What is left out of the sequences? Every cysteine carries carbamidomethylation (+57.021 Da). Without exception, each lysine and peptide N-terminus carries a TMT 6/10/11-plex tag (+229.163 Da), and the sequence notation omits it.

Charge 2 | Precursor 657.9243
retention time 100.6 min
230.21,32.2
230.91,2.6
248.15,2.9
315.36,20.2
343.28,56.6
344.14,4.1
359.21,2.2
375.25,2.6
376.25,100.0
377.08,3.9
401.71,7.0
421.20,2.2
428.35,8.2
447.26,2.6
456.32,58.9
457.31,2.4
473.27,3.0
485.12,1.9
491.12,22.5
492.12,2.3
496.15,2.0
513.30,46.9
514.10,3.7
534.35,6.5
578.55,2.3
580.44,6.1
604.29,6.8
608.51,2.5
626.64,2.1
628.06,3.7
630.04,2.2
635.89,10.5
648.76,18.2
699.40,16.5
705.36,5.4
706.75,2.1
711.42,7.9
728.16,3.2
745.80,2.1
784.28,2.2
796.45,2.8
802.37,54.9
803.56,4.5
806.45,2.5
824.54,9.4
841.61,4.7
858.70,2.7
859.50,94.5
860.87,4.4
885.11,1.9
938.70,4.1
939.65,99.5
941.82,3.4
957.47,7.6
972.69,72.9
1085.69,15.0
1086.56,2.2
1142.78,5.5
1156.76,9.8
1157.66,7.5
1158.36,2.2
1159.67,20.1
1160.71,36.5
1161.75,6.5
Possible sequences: {"LLGPTLN[+0.9840]K": 0.99}
PTMs: deamidation on N7
Calculated monoisotopic mass: 1313.8324 Da
Bonds covered: 7 of 7
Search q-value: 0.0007
From protein: 60S ribosomal protein L10a (PAPYR_5675, A0ABQ8UKK6)
Residues: 127-134
Neutral mass: 1313.834 Da
Matched peaks: {"y1": 376.25, "b7": 939.65, "y6": 859.50, "y7": 972.69, "b2": 456.32, "b1": 343.28, "y5": 802.37, "b3": 513.30, "y2": 491.12, "a1": 315.36, "prec-18^2+": 648.76, "b6": 824.54, "a2": 428.35, "b5": 711.42, "y5^2+": 401.71, "y3": 604.29, "y4": 705.36, "y5 isotope": 803.56, "y1 isotope": 377.08, "b3 isotope": 514.10, "y2-18": 473.27, "b6-18": 806.45, "b2 isotope": 457.31, "y2 isotope": 492.12, "y1-17": 359.21}

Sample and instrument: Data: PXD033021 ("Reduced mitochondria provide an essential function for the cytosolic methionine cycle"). The sample was prepared from Paratrimastix pyriformis. Proteins were proteolysed with trypsin. Recorded with CID fragmentation (instrument: Orbitrap Fusion). Fragments were measured at unit resolution, so match them within 0.5 m/z.